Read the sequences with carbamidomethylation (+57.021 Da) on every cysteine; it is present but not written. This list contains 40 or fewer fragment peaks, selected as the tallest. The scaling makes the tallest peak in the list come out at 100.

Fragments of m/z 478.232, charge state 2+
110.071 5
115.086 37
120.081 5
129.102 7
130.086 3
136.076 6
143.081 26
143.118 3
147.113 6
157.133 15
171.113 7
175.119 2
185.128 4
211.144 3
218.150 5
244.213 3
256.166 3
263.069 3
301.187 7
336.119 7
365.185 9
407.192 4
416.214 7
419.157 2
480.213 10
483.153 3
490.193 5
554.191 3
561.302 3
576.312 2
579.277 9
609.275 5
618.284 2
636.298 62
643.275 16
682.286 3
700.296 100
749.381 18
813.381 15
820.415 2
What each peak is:
  147.11 y1
  218.15 y2
  365.19 y3
  480.21 y4
  643.28 y5
  700.30 y6
  813.38 y7
  407.19 y7²⁺
  143.08 b2
  256.17 b3
  129.10 y1-H2O
  130.09 y1-NH3
  301.19 y3-CH4SO
  416.21 y4-CH4SO
  579.28 y5-CH4SO
  636.30 y6-CH4SO
  682.29 y6-H2O
  749.38 y7-CH4SO
  820.42 y8-CH4SO
  115.09 a2
  143.12 internal IG-CO
  157.13 internal AI-CO
  171.11 internal IG
  185.13 internal AI
  263.07 internal DM(ox)
  336.12 internal GYD
  483.15 internal GYDM(ox)
  136.08 Y immonium
Rank 1: AAIGYDM(ox)AK (confidence 99%)
Chemical formula: C41H66N10O14S
Intensity explained: 90%
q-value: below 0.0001

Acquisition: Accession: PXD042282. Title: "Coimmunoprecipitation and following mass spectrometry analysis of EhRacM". This sample is of Entamoeba histolytica HM-1:IMSS origin. Recorded for this sample: strain: HM-1:IMSS; material: trophozoites; genotype: empty vector (pEhEx-HA mock); treatment: DSP crosslinking; medium: BIS medium; extract: anti-HA co-immunoprecipitation eluate. The peptides come from proteins digested with trypsin. These spectra were measured on Orbitrap Fusion Lumos.